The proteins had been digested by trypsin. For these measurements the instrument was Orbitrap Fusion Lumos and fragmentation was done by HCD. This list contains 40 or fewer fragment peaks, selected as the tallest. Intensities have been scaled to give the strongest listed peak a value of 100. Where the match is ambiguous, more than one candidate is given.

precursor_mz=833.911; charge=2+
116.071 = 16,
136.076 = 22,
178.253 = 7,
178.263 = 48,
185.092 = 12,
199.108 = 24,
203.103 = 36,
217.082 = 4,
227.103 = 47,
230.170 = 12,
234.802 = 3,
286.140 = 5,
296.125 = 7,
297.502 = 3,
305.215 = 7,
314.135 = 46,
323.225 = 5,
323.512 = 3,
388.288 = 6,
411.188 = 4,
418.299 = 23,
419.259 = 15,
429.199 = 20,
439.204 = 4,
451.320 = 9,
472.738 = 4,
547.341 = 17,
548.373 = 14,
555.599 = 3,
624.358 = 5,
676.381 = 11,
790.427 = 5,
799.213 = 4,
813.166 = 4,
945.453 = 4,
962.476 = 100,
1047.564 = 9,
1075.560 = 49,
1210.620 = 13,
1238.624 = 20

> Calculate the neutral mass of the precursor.
1665.807 Da, calculated as (m/z − 1.00728) × 2.

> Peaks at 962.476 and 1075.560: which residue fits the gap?
The observed gap, 113.084, agrees with the residue mass of leucine or isoleucine (L/I), 113.084.

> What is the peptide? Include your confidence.
1. (+304.21)-LEENGDLYPESP [99%]

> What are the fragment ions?
116.07: y1
203.10: y2
429.20: y4
418.30: b1
547.34: b2
676.38: b3
790.43: b4
962.48: b6
1075.56: b7
1238.62: b8
185.09: y2-H2O
314.14: y3-H2O
411.19: y4-H2O
945.45: b6-NH3
1047.56: a7
1210.62: a8
199.11: internal PE-CO
217.08: internal ES
227.10: internal PE
286.14: internal GDL
136.08: imm Y
305.22: cleaved tag

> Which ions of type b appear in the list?
b1, b2, b3, b4, b6, b7 and b8.

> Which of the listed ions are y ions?
y1, y2 and y4.